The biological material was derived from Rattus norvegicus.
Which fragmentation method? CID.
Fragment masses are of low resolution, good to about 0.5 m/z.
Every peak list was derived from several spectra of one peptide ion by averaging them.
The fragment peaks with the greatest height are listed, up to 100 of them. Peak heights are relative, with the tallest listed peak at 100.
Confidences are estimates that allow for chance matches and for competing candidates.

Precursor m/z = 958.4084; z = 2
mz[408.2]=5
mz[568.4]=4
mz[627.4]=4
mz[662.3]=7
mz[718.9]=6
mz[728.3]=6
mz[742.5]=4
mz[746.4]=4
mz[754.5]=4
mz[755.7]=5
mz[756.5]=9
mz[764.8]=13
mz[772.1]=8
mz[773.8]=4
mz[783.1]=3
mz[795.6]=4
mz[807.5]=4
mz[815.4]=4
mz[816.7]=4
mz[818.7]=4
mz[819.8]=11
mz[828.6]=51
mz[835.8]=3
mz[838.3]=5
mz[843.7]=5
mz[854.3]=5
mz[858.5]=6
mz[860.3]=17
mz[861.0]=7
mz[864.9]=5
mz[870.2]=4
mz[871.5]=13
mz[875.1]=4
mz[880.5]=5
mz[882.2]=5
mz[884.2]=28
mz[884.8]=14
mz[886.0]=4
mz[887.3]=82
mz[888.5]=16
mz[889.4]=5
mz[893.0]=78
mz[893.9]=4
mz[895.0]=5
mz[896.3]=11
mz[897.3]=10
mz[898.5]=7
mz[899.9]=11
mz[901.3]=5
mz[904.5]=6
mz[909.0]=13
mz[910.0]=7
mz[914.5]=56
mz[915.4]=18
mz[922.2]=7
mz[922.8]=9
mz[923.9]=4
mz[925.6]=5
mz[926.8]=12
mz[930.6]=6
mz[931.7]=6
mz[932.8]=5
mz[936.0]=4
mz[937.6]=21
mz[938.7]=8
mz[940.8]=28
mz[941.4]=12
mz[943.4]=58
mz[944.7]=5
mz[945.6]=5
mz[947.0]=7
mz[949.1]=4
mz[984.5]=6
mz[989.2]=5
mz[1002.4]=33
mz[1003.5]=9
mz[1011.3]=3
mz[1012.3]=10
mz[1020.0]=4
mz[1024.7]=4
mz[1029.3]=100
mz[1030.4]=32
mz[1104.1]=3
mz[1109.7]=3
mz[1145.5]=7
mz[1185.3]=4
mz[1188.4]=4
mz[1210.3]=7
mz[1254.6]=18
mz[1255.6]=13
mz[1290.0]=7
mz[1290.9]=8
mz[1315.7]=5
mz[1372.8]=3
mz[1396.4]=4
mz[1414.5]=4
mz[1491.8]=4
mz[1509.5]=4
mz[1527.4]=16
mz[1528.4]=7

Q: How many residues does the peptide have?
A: Peptide length = 16 residues.

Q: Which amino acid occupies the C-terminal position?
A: Leucine or isoleucine (L/I).

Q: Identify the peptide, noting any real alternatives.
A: NGHVC(cam)C(cam)SVDPQC(cam)LQEL [0.99]

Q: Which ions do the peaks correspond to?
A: 1029.3 -> b(9), 887.3 -> y(7), 893.0 -> b(15)++, 914.5 -> b(8), 828.6 -> b(14)++, 1002.4 -> y(8), 1030.4 -> b(9) isotope, 1254.6 -> b(11), 915.4 -> b(8) isotope, 1527.4 -> b(13), 1255.6 -> b(11) isotope, 896.3 -> b(8)-H2O, 1012.3 -> b(9)-NH3, 1003.5 -> y(8) isotope, 662.3 -> y(5), 1528.4 -> b(13) isotope, 728.3 -> b(6), 408.2 -> b(4), 1414.5 -> b(12), 1509.5 -> b(13)-H2O, 815.4 -> b(7), 1188.4 -> y(10), 1396.4 -> b(12)-H2O, 1011.3 -> b(9)-H2O